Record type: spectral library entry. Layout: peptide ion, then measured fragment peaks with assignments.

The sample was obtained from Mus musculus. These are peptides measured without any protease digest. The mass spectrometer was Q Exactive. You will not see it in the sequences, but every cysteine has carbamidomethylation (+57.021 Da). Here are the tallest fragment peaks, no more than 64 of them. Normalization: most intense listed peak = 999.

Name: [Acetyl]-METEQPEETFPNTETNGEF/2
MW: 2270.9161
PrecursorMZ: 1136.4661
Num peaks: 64
102.055 199 immonium E
120.081 98 immonium F
129.102 113
136.075 105
146.063 116 a(1)
174.058 398 b(1)
185.092 138
195.076 147
203.102 141 internal ET-CO
212.102 113 internal PN
213.086 520 internal ET-H2O
216.097 123 internal NT
227.101 143 internal PE
229.153 136
231.096 385 internal ET
240.097 113 internal EQ-H2O
258.107 91 internal EQ
277.117 132 y(2)-H2O
279.133 168
301.113 126 internal NGE
303.100 565 b(2)
313.149 103 internal PNT
324.117 124
331.163 90
342.128 236
356.144 288 internal PEE
359.155 314 internal TEQ
373.134 136
376.152 90 a(3)
386.136 999 b(3)-H2O
402.159 87 internal ETNG
404.148 484 b(3)
439.180 377
442.192 173 internal PNTE
452.176 87
457.191 190 internal PEET
488.195 100 internal ETEQ
515.179 991 b(4)-H2O
525.229 233
533.189 323 b(4)
550.214 127 y(5)-NH3
567.239 133 y(5)
586.247 206
604.258 89 internal PEETF
643.234 190 b(5)-H2O
657.279 93 internal PNTETN
696.274 111 y(6)
714.299 140
770.353 91
787.372 147
797.328 90 y(7)
805.370 319
806.373 554
815.342 93
826.316 175
843.341 230
990.410 126 y(9)-H2O
991.398 228 y(9)-NH3
1008.422 599 y(9)
1155.486 126 y(10)
1611.680 95 y(14)
1755.958 385
1859.876 391
2273.108 624
Estimated probability: 99%

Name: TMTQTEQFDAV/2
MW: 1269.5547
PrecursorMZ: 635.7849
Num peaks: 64
101.068 282
102.055 225 immonium E
104.053 130 immonium M
110.071 434
115.087 139
118.086 285 y(1)
120.081 999 immonium F
129.102 880
130.050 146
136.075 422
143.117 154
147.076 167
156.076 131
157.096 165
159.076 163
159.091 150
173.092 143
173.128 130
187.071 163
187.107 133
189.123 246 y(2)
199.180 188
200.139 162
201.123 195
205.099 168 a(2)
212.102 193
213.086 141
215.138 186
227.101 131
233.094 150 b(2)
240.097 153
240.133 143
244.092 91
244.129 247
244.165 190
257.123 145
258.107 149
263.102 193
279.133 244
309.156 261
334.140 129 b(3)
342.129 113
444.186 89 b(4)-H2O
459.217 133
487.731 91
536.257 338
618.308 89
674.272 91 b(6)-H2O
775.330 87
802.330 81 b(7)-H2O
820.349 85 b(7)
839.372 119
886.445 94
974.452 132
1252.624 83
1461.628 107
1486.719 86
1537.741 131
1565.755 88
1622.762 117
1624.797 283
1634.789 333
1652.791 194
1659.671 174
Estimated probability: 99%

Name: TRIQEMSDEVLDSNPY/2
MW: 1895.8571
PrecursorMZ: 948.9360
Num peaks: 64
102.055 14 immonium E
110.071 19
120.081 19
129.102 77
136.075 35 immonium Y
182.081 13 y(1)
201.123 18 internal EV-CO
203.066 19 internal SD
227.101 14
229.118 36 internal EV
233.128 16
245.076 18 internal DE
258.156 16 b(2)
279.133 999 y(2)
298.140 15
317.110 21 internal DSN
327.166 20
332.108 15 internal SDE
333.154 21
344.145 14 internal DEV
359.122 54
375.165 16 y(3)-H2O
376.149 23 y(3)-NH3
393.175 48 y(3)
412.180 14
423.196 18
426.235 16
430.191 18 internal LDSN
499.299 31 b(4)
628.341 51 b(5)
709.328 14 b(12)^2
759.378 61 b(6)
762.056 14
776.731 23
777.075 40
777.404 37
846.413 30 b(7)
850.441 24
921.518 18
943.459 27
961.438 119 b(8)
1090.482 231 b(9)
1161.559 34 a(10)
1171.549 26 b(10)-H2O
1189.550 216 b(10)
1274.644 37 a(11)
1302.631 103 b(11)
1417.661 105 b(12)
1419.657 14
1486.676 14 b(13)-H2O
1504.693 54 b(13)
1521.723 15
1573.723 27
1573.912 24
1574.374 18
1587.895 14
1590.743 27 a(14)
1591.727 23
1601.709 53 b(14)-NH3
1618.738 271 b(14)
1620.727 32
1831.900 15
1833.858 14
1879.840 60
Estimated probability: 99%

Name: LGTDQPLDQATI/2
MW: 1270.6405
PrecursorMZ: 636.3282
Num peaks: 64
101.071 129 immonium Q
102.055 100
104.053 88
110.072 159
120.081 205
129.102 433
130.050 69
132.102 163 y(1)
136.075 216
147.076 115
147.113 65
157.133 108
159.076 72
166.086 110
169.097 85
171.112 106 b(2)
173.092 83
182.081 128
183.149 93
185.092 74
185.128 113
185.165 99
187.144 138
201.123 83
203.102 90
211.144 86
213.159 79
215.139 148 y(2)-H2O
216.098 77
231.097 178
233.148 235 y(2)
239.101 107
240.133 76
242.149 63
243.135 70
244.092 142
253.117 63
272.159 74 b(3)
311.145 72
326.171 134
330.167 83
369.175 59 b(4)-H2O
451.227 87
454.228 148
480.204 60
497.227 67 b(5)-H2O
515.231 206
525.266 98
608.302 89
627.311 74 p-H2O^2
629.365 70
730.411 87
739.399 119 y(7)-H2O
756.366 124
757.396 96 y(7)
771.398 64
772.416 124
829.481 64
840.402 72 b(8)
925.471 90
968.460 62 b(9)
1057.589 166
1251.609 82
1271.666 999
Estimated probability: 99%

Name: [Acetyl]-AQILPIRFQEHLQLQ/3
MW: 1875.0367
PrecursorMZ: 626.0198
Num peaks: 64
101.067 240
110.071 207 immonium H
114.055 344 b(1)
120.080 163 immonium F
126.022 96
129.065 73 y(1)-H2O
129.102 304
130.049 163 y(1)-NH3
131.081 87
136.075 155
147.076 313 y(1)
183.149 79
197.128 87
199.180 110
211.143 84
214.118 96 a(2)
214.154 80
242.113 999 b(2)
242.148 134 y(2)-H2O
260.159 172 y(2)
327.202 110 a(3)
337.253 66
355.196 390 b(3)
370.207 76 y(3)-H2O
462.266 82
468.245 538
500.232 56
593.330 869
687.334 84
744.926 76
771.417 117 internal PIRFQE
880.480 168
884.496 60
908.468 504
993.555 243
997.583 61
1021.553 781
1038.580 102
1106.647 129
1121.607 117
1132.595 72
1134.642 446
1149.614 943
1151.643 125
1217.684 94
1234.702 179
1244.668 154
1247.732 110
1262.693 919
1347.774 86
1357.761 97
1375.757 634
1391.737 197 y(11)-NH3
1408.766 697 y(11)
1480.326 65
1485.829 92
1486.812 213
1504.830 178 y(12)-NH3
1521.847 401 y(12)
1599.865 62 b(13)-NH3
1616.897 167 b(13)
1634.930 242 y(13)
1737.008 270
1744.960 71
Estimated probability: 99%

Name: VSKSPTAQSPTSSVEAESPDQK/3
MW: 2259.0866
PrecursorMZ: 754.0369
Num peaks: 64
101.070 106 immonium Q
102.056 78 immonium E
104.053 116
129.066 58
129.102 423 y(1)-H2O
138.055 69
141.102 58
147.113 83 y(1)
159.113 107 a(2)
171.113 126 internal PT-CO
181.097 76 internal PT-H2O
185.092 68 internal SP
187.108 128 b(2)
198.088 112 internal QS-H2O
199.108 155 internal PT
204.086 59
216.098 72 internal QS
216.134 119 internal SK
241.130 62
257.161 108 y(2)-H2O
258.144 245 y(2)-NH3
268.129 150 internal SPT-H2O
275.172 310 y(2)
286.140 103 internal SPT
315.202 70 b(3)
337.150 74
341.145 83 internal PDQ
355.162 100
373.172 75 y(3)-NH3
398.204 76 internal PTAQ
402.233 123 b(4)
470.225 59 y(4)-NH3
479.260 91
485.235 120 internal PTAQS
487.251 677 y(4)
574.282 661 y(5)
621.307 87 b(13)-NH3^2
670.328 61
671.367 68 b(7)
685.317 63 y(6)-H2O
700.359 115
703.326 299 y(6)
739.050 59
774.362 719 y(7)
776.344 100
787.387 79
799.431 229 b(8)
808.989 66
868.445 83 b(9)-H2O
885.399 189 y(8)-H2O
886.430 192
886.464 78 b(9)
887.447 89
903.406 999 y(8)
1002.472 258 y(9)
1089.510 187 y(10)
1090.489 81
1162.995 63
1176.533 224 y(11)
1222.605 110
1277.568 153
1321.660 73
1374.611 125
1374.645 334 y(13)
Estimated probability: 99%